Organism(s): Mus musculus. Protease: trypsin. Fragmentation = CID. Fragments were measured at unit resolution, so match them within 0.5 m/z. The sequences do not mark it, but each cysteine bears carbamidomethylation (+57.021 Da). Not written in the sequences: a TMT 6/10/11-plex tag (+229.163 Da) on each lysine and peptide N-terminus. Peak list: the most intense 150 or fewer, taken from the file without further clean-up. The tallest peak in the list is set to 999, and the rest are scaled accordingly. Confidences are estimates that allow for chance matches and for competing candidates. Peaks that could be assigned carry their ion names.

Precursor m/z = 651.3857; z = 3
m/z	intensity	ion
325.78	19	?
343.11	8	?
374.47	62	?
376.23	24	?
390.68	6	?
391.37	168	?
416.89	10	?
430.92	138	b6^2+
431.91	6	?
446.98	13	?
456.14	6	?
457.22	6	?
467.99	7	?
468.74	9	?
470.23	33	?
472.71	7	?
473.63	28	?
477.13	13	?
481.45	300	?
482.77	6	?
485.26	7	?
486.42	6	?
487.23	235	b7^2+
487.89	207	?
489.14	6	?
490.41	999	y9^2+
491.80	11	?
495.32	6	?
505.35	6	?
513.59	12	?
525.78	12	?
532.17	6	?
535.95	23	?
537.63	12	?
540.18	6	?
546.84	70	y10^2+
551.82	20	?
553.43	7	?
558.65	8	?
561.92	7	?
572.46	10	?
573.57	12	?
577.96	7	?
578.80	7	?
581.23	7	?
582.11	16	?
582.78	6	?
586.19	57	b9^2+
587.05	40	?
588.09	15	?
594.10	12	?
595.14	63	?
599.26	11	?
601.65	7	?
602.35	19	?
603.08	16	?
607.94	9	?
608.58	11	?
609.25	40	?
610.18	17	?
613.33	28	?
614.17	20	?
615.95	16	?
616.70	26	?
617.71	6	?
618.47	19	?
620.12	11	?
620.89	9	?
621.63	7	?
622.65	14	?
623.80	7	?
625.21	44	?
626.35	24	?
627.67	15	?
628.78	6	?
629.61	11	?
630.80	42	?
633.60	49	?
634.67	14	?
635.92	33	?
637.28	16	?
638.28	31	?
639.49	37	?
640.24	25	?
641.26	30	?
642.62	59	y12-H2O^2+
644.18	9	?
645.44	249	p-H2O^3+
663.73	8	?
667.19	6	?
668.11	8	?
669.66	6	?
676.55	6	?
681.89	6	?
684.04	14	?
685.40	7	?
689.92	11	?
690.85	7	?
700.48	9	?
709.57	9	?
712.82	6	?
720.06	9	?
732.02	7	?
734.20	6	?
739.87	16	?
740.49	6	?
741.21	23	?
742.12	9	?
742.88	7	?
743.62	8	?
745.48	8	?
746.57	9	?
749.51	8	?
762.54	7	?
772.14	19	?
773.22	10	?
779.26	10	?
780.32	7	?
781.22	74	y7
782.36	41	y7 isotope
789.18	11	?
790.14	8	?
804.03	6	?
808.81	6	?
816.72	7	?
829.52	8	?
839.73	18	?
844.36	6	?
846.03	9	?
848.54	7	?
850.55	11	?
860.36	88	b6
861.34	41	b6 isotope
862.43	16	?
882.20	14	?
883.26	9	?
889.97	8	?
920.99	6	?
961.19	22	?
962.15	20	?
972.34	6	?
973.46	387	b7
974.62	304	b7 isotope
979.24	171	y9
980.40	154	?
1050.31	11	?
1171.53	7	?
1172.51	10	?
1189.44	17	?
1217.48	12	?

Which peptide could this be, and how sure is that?
ILPPPLIPTPPPDEAR
Confidence in the match: firm
Runners-up: none found

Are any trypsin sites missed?
No.